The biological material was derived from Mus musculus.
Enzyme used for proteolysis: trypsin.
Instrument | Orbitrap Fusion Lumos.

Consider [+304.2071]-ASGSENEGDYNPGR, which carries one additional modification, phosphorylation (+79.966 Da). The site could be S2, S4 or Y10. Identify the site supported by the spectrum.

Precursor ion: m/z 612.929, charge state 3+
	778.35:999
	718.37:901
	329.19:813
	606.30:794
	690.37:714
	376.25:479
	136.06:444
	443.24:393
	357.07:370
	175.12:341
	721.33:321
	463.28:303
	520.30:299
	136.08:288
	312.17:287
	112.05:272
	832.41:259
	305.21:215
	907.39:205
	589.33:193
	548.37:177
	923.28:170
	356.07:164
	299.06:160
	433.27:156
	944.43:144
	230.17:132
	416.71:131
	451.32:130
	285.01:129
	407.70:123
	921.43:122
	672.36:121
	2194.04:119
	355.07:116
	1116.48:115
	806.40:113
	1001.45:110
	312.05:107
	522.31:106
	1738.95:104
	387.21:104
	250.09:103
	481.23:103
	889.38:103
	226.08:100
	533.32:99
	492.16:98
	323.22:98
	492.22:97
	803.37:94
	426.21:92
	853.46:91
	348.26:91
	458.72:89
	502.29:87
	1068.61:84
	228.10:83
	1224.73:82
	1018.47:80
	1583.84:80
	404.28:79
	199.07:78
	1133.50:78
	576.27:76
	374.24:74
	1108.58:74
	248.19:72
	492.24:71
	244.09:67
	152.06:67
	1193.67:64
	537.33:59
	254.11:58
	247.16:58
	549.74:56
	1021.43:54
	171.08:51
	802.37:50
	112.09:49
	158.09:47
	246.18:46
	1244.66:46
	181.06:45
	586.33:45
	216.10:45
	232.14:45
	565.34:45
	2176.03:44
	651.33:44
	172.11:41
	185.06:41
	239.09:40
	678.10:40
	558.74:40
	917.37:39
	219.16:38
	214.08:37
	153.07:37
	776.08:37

When tested against b2 at 463.28 and b3 at 520.30, the placement at S4 holds and the placement at S2 does not. The modification must be on S4, not on Y10, to fit y5 at 606.30, y6 at 721.33 and y7 at 778.35. Result: site S4, [+304.2071]-ASGS[+79.9663]ENEGDYNPGR.

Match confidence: 99%
Fragment ions:
778.35: y7
718.37: b5-H3PO4
329.19: y3
606.30: y5
376.25: b1
443.24: y4
175.12: y1
721.33: y6
463.28: b2
520.30: b3
136.08: immonium Y
312.17: y3-NH3
832.41: b6-H3PO4
305.21: tag ion
907.39: y8
589.33: b4-H3PO4
889.38: y8-H2O
226.08: internal EN-H2O
426.21: y4-NH3
348.26: a1
502.29: b3-H2O
1018.47: b8-H3PO4
1133.50: b9-H3PO4
244.09: internal EN
1021.43: y9
112.09: immonium R-NH3
158.09: y1-NH3
216.10: internal EN-CO
232.14: y2